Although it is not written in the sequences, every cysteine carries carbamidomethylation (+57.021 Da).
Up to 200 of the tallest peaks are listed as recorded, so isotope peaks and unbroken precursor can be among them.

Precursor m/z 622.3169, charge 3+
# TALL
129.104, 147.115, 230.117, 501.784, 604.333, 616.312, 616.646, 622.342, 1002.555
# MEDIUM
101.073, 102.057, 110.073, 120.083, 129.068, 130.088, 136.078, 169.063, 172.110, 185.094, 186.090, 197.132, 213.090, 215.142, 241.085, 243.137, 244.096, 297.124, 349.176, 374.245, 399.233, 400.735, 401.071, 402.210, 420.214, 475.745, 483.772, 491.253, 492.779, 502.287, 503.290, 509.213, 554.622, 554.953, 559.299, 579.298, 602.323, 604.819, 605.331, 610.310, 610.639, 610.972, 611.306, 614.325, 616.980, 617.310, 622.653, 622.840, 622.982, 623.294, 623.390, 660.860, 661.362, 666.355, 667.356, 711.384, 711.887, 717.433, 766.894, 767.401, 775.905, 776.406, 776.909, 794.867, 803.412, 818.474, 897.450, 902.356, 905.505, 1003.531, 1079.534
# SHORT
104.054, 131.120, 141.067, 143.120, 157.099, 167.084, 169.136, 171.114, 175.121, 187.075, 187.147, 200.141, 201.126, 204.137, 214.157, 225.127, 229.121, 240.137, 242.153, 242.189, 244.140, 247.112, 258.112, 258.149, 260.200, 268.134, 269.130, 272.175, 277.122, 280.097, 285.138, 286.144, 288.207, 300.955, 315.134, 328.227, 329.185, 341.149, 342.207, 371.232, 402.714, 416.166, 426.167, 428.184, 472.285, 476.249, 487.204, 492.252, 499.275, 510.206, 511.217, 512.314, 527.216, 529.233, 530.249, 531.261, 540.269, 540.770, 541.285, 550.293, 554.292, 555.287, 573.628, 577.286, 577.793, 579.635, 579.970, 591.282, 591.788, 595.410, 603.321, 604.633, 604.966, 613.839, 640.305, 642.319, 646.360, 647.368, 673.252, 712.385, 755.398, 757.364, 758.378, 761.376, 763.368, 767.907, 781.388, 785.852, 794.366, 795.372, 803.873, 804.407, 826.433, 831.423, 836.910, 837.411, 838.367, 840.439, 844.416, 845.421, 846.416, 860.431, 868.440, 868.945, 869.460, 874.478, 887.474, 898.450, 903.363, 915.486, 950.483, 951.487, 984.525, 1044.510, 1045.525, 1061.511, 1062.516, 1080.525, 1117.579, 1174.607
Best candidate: EGQETLKEFHYEGGIK
Assignment confidence: 0.99
Modified residues: none; Elemental formula: C83H125N21O28; Monoisotopic mass: 1863.9003 Da; Intensity explained: 39%; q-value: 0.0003; Protein's organism: Carnobacterium maltaromaticum; Observed mass: 1863.929 Da
Labelled peaks:
- imm(Q), 101.07
- a1+, 102.06
- imm(H), 110.07
- imm(F), 120.08
- y1-H2O+, 129.10
- y1-NH3+, 130.09
- imm(Y), 136.08
- y1+, 147.12
- b2-H2O+, 169.06
- b2+, 187.08
- y2-H2O+, 242.19
- internal EGG, 244.10
- y2+, 260.20
- b3-H2O+, 297.12
- b3+, 315.13
- internal LKE, 371.23
- y4+, 374.25
- y7++, 402.21
- y7++ M+1, 402.71
- b4-H2O+, 426.17
- internal ETLK, 472.29
- y8++, 475.75
- y8++ M+1, 476.25
- b5-H2O+, 527.22
- y9-H2O++, 531.26
- y9++, 540.27
- y9++ M+1, 540.77
- y15+++, 579.30
- y15+++ M+1, 579.64
- y15+++ M+2, 579.97
- prec-H2O+++, 616.31
- prec-H2O+++ M+1, 616.65
- prec-H2O+++ M+2, 616.98
- prec-H2O+++ M+3, 617.31
- b6-H2O+, 640.31
- y11++, 660.86
- y11++ M+1, 661.36
- y6+, 666.36
- y6+ M+1, 667.36
- y12++, 711.38
- y12++ M+1, 711.89
- y12++ M+2, 712.39
- y13-H2O++, 766.89
- y13-H2O++ M+1, 767.40
- y13-H2O++ M+2, 767.91
- y13++, 775.91
- y13++ M+1, 776.41
- y13++ M+2, 776.91
- b14-H2O++, 794.37
- b14-NH3++, 794.87
- b14-NH3++ M+1, 795.37
- y7+, 803.41
- y14-NH3++, 831.42
- y15++, 868.44
- y15++ M+1, 868.95
- b8-H2O+, 897.45
- b8-H2O+ M+1, 898.45
- y8+, 950.48
- y8+ M+1, 951.49
- b9-H2O+, 1044.51
- y9-H2O+, 1061.51
- y9-H2O+ M+1, 1062.52
- y9+, 1079.53

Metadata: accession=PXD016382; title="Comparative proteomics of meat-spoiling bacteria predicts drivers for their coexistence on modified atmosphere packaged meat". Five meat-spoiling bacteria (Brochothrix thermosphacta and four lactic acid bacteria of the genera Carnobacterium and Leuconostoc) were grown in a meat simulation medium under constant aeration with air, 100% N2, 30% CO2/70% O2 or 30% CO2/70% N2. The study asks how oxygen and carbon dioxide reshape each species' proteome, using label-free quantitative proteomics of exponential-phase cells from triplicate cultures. Sample details: material: bacterial cells; medium: meat simulation medium; time: exponential growth phase. Digestion enzyme: trypsin. Recorded with HCD fragmentation (instrument: Q Exactive HF-X).